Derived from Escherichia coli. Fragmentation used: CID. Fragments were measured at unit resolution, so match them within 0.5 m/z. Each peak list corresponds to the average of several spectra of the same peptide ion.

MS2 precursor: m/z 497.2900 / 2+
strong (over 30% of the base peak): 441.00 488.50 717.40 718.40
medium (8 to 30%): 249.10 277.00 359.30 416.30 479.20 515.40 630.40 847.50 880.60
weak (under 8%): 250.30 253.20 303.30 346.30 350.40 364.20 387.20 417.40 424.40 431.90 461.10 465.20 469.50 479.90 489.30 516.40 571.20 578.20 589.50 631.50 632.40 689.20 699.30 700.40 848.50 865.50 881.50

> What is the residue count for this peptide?
Residues: 8.

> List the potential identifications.
IYSDVLRK
Confidence: firm

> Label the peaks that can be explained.
249.10 is a2, 277.00 is b2, 303.30 is y2, 359.30 is y6 2+, 364.20 is b3, 416.30 is y3, 417.40 is y3 iso1, 441.00 is y7 2+, 479.20 is b4, 488.50 is precursor-H2O 2+, 515.40 is y4, 516.40 is y4 iso1, 578.20 is b5, 630.40 is y5, 631.50 is y5 iso1, 717.40 is y6, 718.40 is y6 iso1, 847.50 is b7, 848.50 is b7 iso1, 880.60 is y7, 881.50 is y7 iso1

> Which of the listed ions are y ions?
y2, y3, y4, y5, y6 and y7.

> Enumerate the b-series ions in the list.
b2, b3, b4, b5 and b7.

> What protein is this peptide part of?
CTP synthase (pyrG, P0A7E5), residues 95 to 102.

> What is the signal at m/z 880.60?
The signal at m/z 880.60 corresponds to y7, namely the last 7 residues (YSDVLRK), charge 1+.